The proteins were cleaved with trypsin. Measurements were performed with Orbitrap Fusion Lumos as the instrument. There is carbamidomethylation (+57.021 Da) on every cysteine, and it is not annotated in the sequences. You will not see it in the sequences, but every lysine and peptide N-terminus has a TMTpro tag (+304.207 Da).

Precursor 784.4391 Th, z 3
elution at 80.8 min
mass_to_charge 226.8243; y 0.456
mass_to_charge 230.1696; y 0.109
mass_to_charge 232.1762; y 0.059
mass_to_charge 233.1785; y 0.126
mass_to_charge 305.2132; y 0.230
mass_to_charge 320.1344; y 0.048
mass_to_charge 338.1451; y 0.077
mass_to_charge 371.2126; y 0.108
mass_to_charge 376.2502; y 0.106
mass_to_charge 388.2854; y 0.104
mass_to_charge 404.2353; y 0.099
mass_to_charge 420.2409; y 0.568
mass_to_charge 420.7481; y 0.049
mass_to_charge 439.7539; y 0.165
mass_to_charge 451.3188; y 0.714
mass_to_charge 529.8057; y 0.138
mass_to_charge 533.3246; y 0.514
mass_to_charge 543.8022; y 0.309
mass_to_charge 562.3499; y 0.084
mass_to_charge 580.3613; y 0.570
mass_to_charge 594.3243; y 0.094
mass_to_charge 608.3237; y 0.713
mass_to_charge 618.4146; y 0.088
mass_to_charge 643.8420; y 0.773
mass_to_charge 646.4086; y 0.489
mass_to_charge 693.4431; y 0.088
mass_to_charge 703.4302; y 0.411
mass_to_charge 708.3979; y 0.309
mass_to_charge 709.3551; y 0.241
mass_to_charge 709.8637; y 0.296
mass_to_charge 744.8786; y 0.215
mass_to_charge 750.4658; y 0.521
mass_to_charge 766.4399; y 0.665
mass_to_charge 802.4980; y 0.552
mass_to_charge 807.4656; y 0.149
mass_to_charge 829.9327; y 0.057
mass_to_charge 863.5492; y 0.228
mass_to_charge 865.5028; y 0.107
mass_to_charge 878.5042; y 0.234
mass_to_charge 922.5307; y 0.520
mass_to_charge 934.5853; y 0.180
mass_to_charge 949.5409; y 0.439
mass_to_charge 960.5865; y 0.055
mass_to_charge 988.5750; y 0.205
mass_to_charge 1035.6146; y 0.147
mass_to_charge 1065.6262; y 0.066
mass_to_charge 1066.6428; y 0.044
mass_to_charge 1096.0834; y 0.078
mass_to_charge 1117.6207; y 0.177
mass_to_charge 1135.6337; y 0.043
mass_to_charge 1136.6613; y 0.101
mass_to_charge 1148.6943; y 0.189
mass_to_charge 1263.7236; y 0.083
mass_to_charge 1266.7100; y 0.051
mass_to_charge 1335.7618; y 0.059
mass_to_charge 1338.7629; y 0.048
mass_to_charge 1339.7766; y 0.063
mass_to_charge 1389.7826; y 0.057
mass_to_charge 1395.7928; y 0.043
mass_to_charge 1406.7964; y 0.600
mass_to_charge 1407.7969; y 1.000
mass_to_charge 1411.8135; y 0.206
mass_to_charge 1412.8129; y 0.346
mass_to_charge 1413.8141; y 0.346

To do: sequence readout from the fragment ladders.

With a charge of 3+, the precursor at m/z 784.4391 amounts to 2350.295 Da as a neutral molecule.

For the y series, read from the C-terminus and start from water plus a proton (19.018):
y1 451.3188: +432.3010 = K(+304.21)
y2 580.3613: +129.0425 = E
y3 693.4431: +113.0818 = L/I
y4 750.4658: +57.0227 = G
y5 863.5492: +113.0834 = L/I
y6 934.5853: +71.0361 = A
y7 1065.6262: +131.0409 = M
y8 1136.6613: +71.0351 = A
From the last y ion up to MH+: 1214.64 = an open gap

The b ladder begins at 1.007 (a proton) and is read from the N-terminus:
b1 376.2502: +375.2429 = A with the terminal +304.21
b ion 708.3979: +332.1477 = an open gap
b ion 807.4656: +99.0677 = V
b ion 878.5042: +71.0386 = A
b ion 949.5409: +71.0367 = A

Across the two ladders, b 949.5409 to the complement of y 1136.6613: 266.11 = maybe E + H; order not shown

The steps fix A[gap 332.1477]VAA[gap 266.11]AMALGLEK, where a mass stands for residues that they leave open. I and L are not distinguished.

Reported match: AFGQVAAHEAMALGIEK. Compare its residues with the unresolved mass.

- FGQ: calculated 332.148, observed 332.1477
- HE: calculated 266.102, observed 266.11
Calculated mass 2350.296 Da; observed 2350.295 Da.

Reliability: confident, 99%
Fragment matches:
ion	m/z
y1 +K	451.3188
y2 +E	580.3613
y3 +I	693.4431
y4 +G	750.4658
y5 +L	863.5492
y6 +A	934.5853
y7 +M	1065.6262
y8 +A	1136.6613
b1 +A	376.2502
b4 +FGQ	708.3979
b5 +V	807.4656
b6 +A	878.5042
b7 +A	949.5409
b8(2+) +H	543.8022
b9(2+) +E	608.3237
b10(2+) +A	643.8420
b11(2+) +M	709.3551
b12(2+) +A	744.8786
b14(2+) +LG	829.9327
y2-H2O	562.3499
int(AHE-H2O)	320.1344
int(AHE)	338.1451
whole tag	305.2132
Probably mixed in: DLIGVWEK (2+, m/z 784.47): b2 533.3246, b3 646.4086, b4 703.4302, y3 766.4399, b5 802.4980, y4 865.5028, y5 922.5307, b6 988.5750, y6 1035.6146, b7 1117.6207, y7 1148.6943